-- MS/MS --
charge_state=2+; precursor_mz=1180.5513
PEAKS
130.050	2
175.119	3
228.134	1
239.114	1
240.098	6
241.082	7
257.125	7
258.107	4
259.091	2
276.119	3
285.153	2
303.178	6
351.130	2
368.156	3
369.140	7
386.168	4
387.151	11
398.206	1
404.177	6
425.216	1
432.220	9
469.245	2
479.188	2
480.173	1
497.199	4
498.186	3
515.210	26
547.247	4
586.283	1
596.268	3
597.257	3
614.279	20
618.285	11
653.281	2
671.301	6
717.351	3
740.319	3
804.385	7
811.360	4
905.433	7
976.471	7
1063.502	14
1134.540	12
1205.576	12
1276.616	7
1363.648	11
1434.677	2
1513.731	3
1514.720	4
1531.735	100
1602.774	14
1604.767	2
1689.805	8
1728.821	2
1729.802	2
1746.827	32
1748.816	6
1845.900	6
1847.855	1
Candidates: {"[Acetyl]-SEQQVGSAPASAAASATSVADEQR": "confident"}
Modifications: acetylation on the N-terminus; Elemental formula: C94H154N30O41; Precursor mass error: -0.3 ppm; Backbone bonds with an ion: 23 of 23; Source protein: Elongin-C (LOC113494207, A0A7E5VIX7); Position in protein: 2-25; Taxon: Trichoplusia ni; Residues whose order the peaks leave open: none
Matched peaks:
130.050 → b1+
175.119 → y1+
228.134 → int(QV)
240.098 → int(EQ-H2O)
241.082 → b2-H2O+
257.125 → int(QQ)
258.107 → int(EQ)
259.091 → b2+
285.153 → int(QVG)
303.178 → y2+
368.156 → int(EQQ-H2O)
369.140 → b3-H2O+
386.168 → int(EQQ)
387.151 → b3+
398.206 → int(PASAA)
432.220 → y3+
497.199 → b4-H2O+
498.186 → b4-NH3+
515.210 → b4+
547.247 → y4+
586.283 → a5+
596.268 → b5-H2O+
597.257 → b5-NH3+
614.279 → b5+
618.285 → y5+
671.301 → b6+
717.351 → y6+
740.319 → b7-H2O+
804.385 → y7+
811.360 → b8-H2O+
905.433 → y8+
976.471 → y9+
1063.502 → y10+
1134.540 → y11+
1205.576 → y12+
1276.616 → y13+
1363.648 → y14+
1434.677 → y15+
1513.731 → y16-H2O+
1514.720 → y16-NH3+
1531.735 → y16+
1602.774 → y17+
1689.805 → y18+
1728.821 → y19-H2O+
1729.802 → y19-NH3+
1746.827 → y19+
1845.900 → y20+

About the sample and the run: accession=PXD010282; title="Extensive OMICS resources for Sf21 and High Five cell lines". Organisms in this study: Spodoptera frugiperda and Trichoplusia ni. Sample conditions: strain: High Five; material: cells; extract: tryptic peptides, high pH reversed-phase prefractionated; method: MaxQuant Andromeda peak list, HCD FTMS. Proteolysis: trypsin. The software merged each recognised isotope cluster into one peak at charge 1.